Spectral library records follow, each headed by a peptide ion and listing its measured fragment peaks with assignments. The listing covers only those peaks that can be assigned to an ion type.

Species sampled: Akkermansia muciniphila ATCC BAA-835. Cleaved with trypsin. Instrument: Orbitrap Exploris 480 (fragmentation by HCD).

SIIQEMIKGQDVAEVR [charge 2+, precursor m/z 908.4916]
158.092 Th, 175 [y1-NH3];
173.128 Th, 175 [a2];
175.119 Th, 188 [y1];
201.123 Th, 271 [b2];
274.187 Th, 183 [y2];
314.207 Th, 101 [b3];
371.191 Th, 119 [internal IQE];
442.270 Th, 90 [b4];
502.232 Th, 99 [internal IQEM];
571.310 Th, 307 [b5];
573.337 Th, 244 [y5];
688.362 Th, 139 [y6];
702.348 Th, 222 [b6];
743.377 Th, 122 [y13-NH3++];
751.886 Th, 208 [y13++];
808.426 Th, 439 [y14++];
815.429 Th, 163 [b7];
873.442 Th, 999 [y8];
1001.538 Th, 726 [y9];
1114.621 Th, 395 [y10];
1243.641 Th, 109 [b11];
1245.661 Th, 364 [y11];
1374.703 Th, 302 [y12];
1502.760 Th, 166 [y13]
Confidence: 0.90

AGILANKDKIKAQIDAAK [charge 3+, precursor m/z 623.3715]
129.102 Th, 999 [y1-H2O];
130.086 Th, 90 [y1-NH3];
147.113 Th, 174 [y1];
218.150 Th, 67 [y2];
242.151 Th, 267 [b3];
289.187 Th, 134 [y3];
404.214 Th, 51 [y4];
422.748 Th, 83 [y8++];
517.297 Th, 55 [y5];
542.989 Th, 165 [y15+++];
543.327 Th, 220 [y15+++ 13C];
599.692 Th, 82 [y17+++];
600.023 Th, 118 [y17+++ 13C];
617.363 Th, 72 [prec-H2O+++];
645.359 Th, 59 [y6];
716.393 Th, 258 [y7];
721.919 Th, 167 [y13++];
757.439 Th, 482 [y14++];
790.457 Th, 67 [b15++];
813.980 Th, 370 [y15++];
844.488 Th, 154 [y8];
862.001 Th, 70 [y16-NH3++];
911.532 Th, 61 [b9];
957.575 Th, 55 [y9]
Confidence: 0.99